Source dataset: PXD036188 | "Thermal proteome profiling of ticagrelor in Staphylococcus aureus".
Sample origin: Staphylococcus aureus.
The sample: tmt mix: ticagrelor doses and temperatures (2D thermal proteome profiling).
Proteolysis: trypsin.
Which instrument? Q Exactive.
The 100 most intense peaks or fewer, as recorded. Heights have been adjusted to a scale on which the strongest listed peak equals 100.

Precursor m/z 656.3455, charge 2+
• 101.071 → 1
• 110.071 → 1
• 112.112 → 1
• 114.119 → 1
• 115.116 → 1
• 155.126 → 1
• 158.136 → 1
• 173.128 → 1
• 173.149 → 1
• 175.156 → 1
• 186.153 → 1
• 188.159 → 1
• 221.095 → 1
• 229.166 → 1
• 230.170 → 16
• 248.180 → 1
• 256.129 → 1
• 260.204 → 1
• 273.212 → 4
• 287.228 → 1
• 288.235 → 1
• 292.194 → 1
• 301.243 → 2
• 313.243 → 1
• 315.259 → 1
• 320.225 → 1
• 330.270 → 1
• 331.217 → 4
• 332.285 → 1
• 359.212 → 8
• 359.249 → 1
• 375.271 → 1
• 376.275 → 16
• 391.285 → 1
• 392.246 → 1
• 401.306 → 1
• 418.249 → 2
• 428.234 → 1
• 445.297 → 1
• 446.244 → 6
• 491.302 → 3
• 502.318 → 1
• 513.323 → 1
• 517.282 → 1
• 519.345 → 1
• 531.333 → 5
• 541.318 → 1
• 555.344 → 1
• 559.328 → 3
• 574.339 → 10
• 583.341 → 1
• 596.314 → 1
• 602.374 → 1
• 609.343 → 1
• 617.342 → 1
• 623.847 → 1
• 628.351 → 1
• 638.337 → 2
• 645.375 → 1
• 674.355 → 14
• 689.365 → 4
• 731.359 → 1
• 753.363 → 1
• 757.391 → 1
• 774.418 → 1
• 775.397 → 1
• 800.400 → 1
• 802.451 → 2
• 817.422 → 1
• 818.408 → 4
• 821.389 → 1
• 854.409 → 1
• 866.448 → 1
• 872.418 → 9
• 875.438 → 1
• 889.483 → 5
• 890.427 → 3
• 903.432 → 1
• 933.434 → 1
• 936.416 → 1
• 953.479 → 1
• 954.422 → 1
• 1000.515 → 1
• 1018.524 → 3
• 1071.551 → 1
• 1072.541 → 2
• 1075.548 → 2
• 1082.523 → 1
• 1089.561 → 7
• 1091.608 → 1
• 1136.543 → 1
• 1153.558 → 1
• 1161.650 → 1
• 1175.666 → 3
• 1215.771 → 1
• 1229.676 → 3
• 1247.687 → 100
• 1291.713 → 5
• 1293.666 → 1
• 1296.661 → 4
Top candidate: (tmt)-ESIDM(ox)DK(tmt) (99%)
Mass error: -2.2 ppm
Share of listed intensity explained: 40%
Bonds covered: 6 of 6
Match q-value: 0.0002
Protein match: Methylenetetrahydrofolate--tRNA-(uracil-5-)-methyltransferase TrmFO (trmFO, P64234)
Residues: 168-174
Protein's organism: Staphylococcus aureus
Observed mass: 1310.676 Da
Annotated peaks: 230.170 whole tag, 331.217 a1, 359.212 b1, 359.249 y1-NH3, 376.275 y1, 418.249 a2, 428.234 b2-H2O, 446.244 b2, 491.302 y2, 531.333 a3, 541.318 b3-H2O, 559.328 b3, 574.339 y3-CH4SO, 638.337 y3, 674.355 b4, 689.365 y4-CH4SO, 753.363 y4, 757.391 b5-CH4SO, 802.451 y5-CH4SO, 821.389 b5, 866.448 y5, 872.418 b6-CH4SO, 889.483 y6-CH4SO, 936.416 b6, 953.479 y6